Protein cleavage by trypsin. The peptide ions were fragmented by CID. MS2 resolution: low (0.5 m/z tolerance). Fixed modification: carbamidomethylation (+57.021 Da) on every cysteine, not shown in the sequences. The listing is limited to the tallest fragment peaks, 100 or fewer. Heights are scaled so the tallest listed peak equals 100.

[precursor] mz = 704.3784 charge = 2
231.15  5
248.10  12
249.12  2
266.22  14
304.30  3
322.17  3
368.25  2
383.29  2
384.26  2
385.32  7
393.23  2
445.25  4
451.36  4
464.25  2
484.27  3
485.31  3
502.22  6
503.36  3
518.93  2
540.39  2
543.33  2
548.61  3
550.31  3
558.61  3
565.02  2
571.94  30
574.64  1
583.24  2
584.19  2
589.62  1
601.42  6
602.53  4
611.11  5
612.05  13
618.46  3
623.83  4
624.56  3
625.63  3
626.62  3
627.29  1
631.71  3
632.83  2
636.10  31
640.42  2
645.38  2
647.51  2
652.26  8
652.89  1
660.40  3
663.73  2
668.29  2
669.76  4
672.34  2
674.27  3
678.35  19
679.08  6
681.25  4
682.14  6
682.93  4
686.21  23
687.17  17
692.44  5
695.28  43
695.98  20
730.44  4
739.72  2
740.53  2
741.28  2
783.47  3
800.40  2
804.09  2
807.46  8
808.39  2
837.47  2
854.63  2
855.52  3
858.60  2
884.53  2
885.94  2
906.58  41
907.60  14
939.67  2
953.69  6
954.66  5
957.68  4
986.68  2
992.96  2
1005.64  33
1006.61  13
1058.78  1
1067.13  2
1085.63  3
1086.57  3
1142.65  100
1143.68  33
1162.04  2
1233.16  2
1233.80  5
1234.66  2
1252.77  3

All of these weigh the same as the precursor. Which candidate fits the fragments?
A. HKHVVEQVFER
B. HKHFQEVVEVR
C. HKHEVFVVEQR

Answer A: HKHVVEQVFER. b and y ions matched to peaks: 18 for A, 15 for B and 8 for C.

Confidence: high, 99%
Ion assignments:
  304.30 y2
  451.36 y3
  550.31 y4
  678.35 y5
  807.46 y6
  906.58 y7
  1005.64 y8
  1142.65 y9
  571.94 y9 2+
  636.10 y10 2+
  266.22 b2
  601.42 b5
  730.44 b6
  957.68 b8
  1233.80 b10
  660.40 y5-H2O
  1252.77 y10-H2O
  248.10 b2-H2O
  385.32 b3-H2O
  484.27 b4-H2O
  939.67 b8-H2O
  695.28 precursor-H2O 2+
  808.39 y6 M+1
  907.60 y7 M+1
  1006.61 y8 M+1
  1143.68 y9 M+1
  1234.66 b10 M+1